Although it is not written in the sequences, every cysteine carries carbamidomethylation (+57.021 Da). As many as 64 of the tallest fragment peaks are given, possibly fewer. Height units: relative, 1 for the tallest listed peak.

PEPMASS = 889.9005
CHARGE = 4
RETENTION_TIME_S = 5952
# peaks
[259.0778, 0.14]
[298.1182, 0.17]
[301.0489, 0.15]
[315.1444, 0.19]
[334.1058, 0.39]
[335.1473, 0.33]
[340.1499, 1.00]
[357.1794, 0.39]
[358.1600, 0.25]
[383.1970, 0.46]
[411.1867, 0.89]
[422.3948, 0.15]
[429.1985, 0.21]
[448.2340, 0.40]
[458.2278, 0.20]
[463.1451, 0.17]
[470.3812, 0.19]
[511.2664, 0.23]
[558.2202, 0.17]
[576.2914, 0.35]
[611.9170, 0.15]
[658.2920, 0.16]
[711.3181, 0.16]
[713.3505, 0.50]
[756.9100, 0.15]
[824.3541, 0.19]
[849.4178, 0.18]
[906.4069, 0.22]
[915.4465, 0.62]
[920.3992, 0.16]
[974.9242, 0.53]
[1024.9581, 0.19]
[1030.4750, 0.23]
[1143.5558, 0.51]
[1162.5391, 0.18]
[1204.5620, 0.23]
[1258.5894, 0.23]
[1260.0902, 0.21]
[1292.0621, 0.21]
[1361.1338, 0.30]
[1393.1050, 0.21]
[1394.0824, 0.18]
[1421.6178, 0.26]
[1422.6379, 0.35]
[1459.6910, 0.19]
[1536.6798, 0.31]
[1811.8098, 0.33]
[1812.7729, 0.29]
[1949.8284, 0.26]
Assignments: [(340.1499, "b3-H2O"), (411.1867, "b4-H2O"), (915.4465, "y7"), (974.9242, "y15^2"), (1143.5558, "y9"), (713.3505, "y5"), (448.2340, "y3"), (334.1058, "int DAM(+15.99)"), (357.1794, "y5^2"), (576.2914, "y4"), (1422.6379, "b23^2"), (1811.8098, "y14"), (335.1473, "y2"), (1536.6798, "y12"), (358.1600, "b3"), (1030.4750, "y8"), (511.2664, "int PVWQ"), (1258.5894, "y10"), (906.4069, "y14^2"), (429.1985, "b4"), (458.2278, "y7^2"), (315.1444, "int WQ"), (824.3541, "y13-NH3^2"), (1162.5391, "y18^2"), (558.2202, "b5-H2O"), (711.3181, "y11^2")]
Proposed sequence: EIDAM(+15.99)PVWQM(+15.99)YLVHFQDYDLDTTHQICR, very strong
Chemical formula: C157H230N40O49S3; Precursor mass error: -4.7 ppm; Bonds covered: 15 of 27; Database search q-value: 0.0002; From protein: Putative Nitrite oxidoreductase, alpha subunit (NITMOv2_4538, A0A0K2GJY5); Protein's organism: Nitrospira moscoviensis; Observed mass: 3555.573 Da

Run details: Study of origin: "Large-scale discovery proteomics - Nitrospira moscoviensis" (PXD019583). The sample was sourced from Nitrospira moscoviensis. Recorded for this sample: run type: fraction series; strain: M-1; genome: NZ_CP011801.1; material: cells; medium: NOB mineral salts medium with nitrite; setting: membrane bioreactor, steady state; extract: soluble protein fraction, high pH reversed-phase fractionated; fraction: high pH fraction 7. The digest was prepared with trypsin. Analysis was carried out on Q Exactive.